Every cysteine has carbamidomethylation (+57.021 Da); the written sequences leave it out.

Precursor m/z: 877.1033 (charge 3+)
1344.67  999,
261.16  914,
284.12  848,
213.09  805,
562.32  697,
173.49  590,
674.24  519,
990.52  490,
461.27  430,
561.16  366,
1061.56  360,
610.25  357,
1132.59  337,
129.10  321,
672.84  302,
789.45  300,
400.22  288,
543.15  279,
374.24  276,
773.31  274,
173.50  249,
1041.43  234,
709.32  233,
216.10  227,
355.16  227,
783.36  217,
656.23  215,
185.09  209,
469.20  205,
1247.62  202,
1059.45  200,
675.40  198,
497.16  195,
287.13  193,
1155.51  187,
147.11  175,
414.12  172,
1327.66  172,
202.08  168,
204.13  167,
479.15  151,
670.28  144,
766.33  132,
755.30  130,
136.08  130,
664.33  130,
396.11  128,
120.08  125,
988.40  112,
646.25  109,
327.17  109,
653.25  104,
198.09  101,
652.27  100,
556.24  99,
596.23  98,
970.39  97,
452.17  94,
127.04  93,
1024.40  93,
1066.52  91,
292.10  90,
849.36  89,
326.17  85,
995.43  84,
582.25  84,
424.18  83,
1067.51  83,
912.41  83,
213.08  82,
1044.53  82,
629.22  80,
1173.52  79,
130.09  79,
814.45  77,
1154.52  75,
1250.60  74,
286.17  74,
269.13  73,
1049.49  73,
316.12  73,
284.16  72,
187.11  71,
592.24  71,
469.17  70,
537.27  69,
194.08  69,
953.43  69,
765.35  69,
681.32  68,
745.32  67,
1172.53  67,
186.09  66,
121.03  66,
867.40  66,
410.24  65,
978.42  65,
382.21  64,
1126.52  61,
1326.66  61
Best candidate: N[Ammonia-loss]GDSGM[Oxidation]LVNTALLPDAANSNITSIGGK
Confidence: 70%
Runners-up: something else, probability 30%
Peak labels: [(1344.67, "y14"), (261.16, "y3"), (284.12, "PDA internal"), (213.09, "PD internal"), (562.32, "y6"), (674.24, "b7"), (990.52, "y10"), (461.27, "y5"), (561.16, "b6"), (1061.56, "y11"), (610.25, "b7-64"), (1132.59, "y12"), (129.10, "y1-18"), (672.84, "y14^2"), (789.45, "y8"), (400.22, "NTAL internal"), (543.15, "b6-18"), (374.24, "y4"), (773.31, "b8"), (1041.43, "b11-18"), (709.32, "b8-64"), (216.10, "NT internal"), (355.16, "PDAA internal"), (656.23, "b7-18"), (185.09, "PD-28 internal"), (469.20, "PDAAN internal"), (1247.62, "y13"), (675.40, "y7"), (497.16, "b6-64"), (287.13, "NTA internal"), (147.11, "y1"), (414.12, "b5"), (1327.66, "y14-17"), (202.08, "NS internal"), (204.13, "y2"), (755.30, "b8-18"), (664.33, "y14-17^2"), (396.11, "b5-18"), (988.40, "b10"), (646.25, "a7"), (198.09, "NT-18 internal"), (556.24, "PDAANS internal"), (970.39, "b10-18"), (292.10, "SGM[Oxidation] internal"), (326.17, "LPD internal"), (1044.53, "y11-17"), (1173.52, "b12 M+1"), (130.09, "y1-17"), (286.17, "TAL internal"), (269.13, "NTA-18 internal"), (316.12, "NSN internal"), (187.11, "y2-17"), (745.32, "a8"), (1172.53, "b12"), (186.09, "AN internal"), (1326.66, "y14-18")]

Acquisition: Protease for the digest: trypsin. Acquired on Orbitrap Fusion with HCD.